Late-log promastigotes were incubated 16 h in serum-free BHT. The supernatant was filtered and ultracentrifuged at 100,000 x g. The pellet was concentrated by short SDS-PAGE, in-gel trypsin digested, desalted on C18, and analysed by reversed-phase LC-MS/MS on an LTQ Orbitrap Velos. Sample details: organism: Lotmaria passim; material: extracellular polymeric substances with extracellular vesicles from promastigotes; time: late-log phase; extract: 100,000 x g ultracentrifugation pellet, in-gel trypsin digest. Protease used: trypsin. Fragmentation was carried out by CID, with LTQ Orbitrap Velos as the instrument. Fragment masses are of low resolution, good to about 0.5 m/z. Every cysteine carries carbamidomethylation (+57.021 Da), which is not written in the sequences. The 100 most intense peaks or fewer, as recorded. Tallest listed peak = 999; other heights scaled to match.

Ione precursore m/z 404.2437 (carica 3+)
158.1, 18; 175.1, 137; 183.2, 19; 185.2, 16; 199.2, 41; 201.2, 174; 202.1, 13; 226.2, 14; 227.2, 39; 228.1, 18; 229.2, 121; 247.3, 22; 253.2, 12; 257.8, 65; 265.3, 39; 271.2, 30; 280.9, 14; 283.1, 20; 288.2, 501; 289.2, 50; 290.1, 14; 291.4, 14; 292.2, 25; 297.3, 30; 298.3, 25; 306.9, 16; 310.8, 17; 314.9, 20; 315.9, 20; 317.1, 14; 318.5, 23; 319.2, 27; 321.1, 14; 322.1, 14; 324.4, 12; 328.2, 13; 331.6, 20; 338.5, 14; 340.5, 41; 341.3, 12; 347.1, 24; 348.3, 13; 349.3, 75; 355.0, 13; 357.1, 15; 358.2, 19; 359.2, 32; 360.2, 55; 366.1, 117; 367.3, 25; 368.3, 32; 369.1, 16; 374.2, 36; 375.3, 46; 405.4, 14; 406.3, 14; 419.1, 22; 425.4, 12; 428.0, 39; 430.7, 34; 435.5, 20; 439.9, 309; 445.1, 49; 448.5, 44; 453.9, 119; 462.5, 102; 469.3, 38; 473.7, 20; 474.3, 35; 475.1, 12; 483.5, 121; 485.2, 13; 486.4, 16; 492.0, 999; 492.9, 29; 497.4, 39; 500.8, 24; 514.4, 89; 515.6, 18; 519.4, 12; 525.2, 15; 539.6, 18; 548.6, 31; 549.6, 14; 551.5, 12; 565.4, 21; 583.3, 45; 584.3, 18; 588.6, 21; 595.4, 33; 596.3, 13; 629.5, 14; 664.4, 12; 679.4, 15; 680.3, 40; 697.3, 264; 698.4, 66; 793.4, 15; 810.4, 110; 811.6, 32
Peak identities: 175.1 y1, 288.2 y2, 514.4 y4, 492.0 y8(2+), 366.1 y9(3+), 229.2 b2, 583.3 b5, 292.2 b5(2+), 697.3 b6, 349.3 b6(2+), 810.4 b7, 462.5 b8(2+), 497.4 y4-NH3, 201.2 a2 or y3(2+), 515.6 y4 M+1, 584.3 b5 M+1, 698.4 b6 M+1, 811.6 b7 M+1
Best hit: DLKPENLLLR
Confidence in the match: possible, 50%
Other candidates: DLKPENILLR [possible, 50%]
Measured neutral mass: 1209.709 Da